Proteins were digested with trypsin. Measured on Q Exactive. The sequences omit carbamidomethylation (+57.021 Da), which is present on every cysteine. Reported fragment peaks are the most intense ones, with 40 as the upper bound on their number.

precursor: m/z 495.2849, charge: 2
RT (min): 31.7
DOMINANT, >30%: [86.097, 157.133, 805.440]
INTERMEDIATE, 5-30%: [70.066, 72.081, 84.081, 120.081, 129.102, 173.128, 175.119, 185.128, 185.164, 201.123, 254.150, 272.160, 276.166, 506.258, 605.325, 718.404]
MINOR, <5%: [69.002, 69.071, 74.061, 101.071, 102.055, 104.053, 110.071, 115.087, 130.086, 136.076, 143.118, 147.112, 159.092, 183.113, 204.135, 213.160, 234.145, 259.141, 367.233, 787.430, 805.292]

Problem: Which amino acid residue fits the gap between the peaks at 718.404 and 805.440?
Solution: The observed gap, 87.036, agrees with the residue mass of serine (S), 87.032.

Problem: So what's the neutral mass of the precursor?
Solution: Applying (m/z − 1.00728) × 2 yields 988.555 Da.

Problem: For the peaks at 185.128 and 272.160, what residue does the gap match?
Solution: With a residue mass of 87.032, serine (S) matches the gap of 87.032.

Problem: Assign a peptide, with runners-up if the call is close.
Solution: AISIVTETR (prob. 99%)

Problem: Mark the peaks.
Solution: 175.119 (y_1), 276.166 (y_2), 506.258 (y_4), 605.325 (y_5), 718.404 (y_6), 805.440 (y_7), 185.128 (b_2), 272.160 (b_3), 259.141 (y_2-NH3), 787.430 (y_7-H2O), 254.150 (b_3-H2O), 367.233 (b_4-H2O), 157.133 (a_2), 173.128 (internal IS-CO), 183.113 (internal IS-H2O), 185.164 (internal IV-CO), 201.123 (internal IS), 213.160 (internal IV), 72.081 (immonium V), 74.061 (immonium T), 86.097 (immonium L/I), 102.055 (immonium E)